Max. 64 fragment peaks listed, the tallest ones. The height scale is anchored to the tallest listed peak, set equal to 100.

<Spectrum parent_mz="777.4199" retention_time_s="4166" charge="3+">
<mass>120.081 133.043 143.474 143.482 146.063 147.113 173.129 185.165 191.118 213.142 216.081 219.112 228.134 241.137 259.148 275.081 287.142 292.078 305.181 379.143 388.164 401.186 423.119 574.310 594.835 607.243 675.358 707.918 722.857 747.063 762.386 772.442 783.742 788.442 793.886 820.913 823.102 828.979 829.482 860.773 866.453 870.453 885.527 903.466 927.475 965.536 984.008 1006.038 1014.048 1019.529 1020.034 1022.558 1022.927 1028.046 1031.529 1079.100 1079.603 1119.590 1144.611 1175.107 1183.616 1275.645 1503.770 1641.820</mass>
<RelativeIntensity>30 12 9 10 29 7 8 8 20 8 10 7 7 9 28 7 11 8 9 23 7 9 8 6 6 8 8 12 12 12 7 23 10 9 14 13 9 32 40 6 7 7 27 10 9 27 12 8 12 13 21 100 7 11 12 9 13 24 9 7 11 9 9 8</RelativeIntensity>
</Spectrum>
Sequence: (ac)-MINC(cam)LLELLELRVDTVAGTK (80%)
Observed mass: 2329.238 Da
Matched peaks: 133.043 immonium C(cam), 146.063 a1, 147.113 y1, 228.134 internal-VAG, 259.148 a2, 287.142 b2, 305.181 y3, 388.164 internal-INC(cam), 401.186 b3, 594.835 y11(2+), 707.918 y13(2+), 772.442 y14(2+), 828.979 y15(2+), 829.482 y15(2+)+i, 885.527 y16(2+), 965.536 y17(2+), 1014.048 y18-NH3(2+), 1022.558 y18(2+), 1079.100 y19(2+), 1079.603 y19(2+)+i

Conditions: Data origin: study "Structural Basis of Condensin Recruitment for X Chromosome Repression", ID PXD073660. Sample source (organism): Caenorhabditis elegans. Sample details: treatment: BS3 cross-linking; dose: 0.5 mM BS3; extract: in-gel trypsin digest of cross-linked bands. Proteolytic enzyme: trypsin. Recorded on Orbitrap Ascend.